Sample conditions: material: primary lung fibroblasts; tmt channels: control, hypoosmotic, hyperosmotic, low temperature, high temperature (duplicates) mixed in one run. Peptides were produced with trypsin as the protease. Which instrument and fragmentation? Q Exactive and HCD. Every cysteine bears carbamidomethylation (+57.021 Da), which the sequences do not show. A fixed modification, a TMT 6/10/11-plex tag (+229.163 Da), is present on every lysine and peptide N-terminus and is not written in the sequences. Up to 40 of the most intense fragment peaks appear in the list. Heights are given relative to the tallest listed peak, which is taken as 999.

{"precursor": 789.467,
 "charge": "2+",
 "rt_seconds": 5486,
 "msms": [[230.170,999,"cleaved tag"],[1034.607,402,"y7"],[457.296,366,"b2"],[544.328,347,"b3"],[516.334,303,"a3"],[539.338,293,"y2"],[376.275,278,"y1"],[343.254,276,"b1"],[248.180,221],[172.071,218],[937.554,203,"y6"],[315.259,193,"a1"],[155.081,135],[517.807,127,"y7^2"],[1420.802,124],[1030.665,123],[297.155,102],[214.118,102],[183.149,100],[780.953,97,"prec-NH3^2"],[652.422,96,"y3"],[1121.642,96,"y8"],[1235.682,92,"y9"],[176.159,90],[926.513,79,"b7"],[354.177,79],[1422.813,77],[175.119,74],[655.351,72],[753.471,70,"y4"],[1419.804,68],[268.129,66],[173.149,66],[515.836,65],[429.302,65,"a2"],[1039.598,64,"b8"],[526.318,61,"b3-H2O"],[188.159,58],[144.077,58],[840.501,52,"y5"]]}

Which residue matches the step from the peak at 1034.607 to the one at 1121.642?
gap=87.035; residue=serine (S); residue mass=87.032

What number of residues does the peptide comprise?
Length: 10 residues.

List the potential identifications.
LNSPPSTIYK
P(correct): 0.99

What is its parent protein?
Fibronectin type III domain-containing protein 3B (Fndc3b, Q6NWW9), residues 206 to 215.

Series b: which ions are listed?
b1, b2, b3, b7 and b8.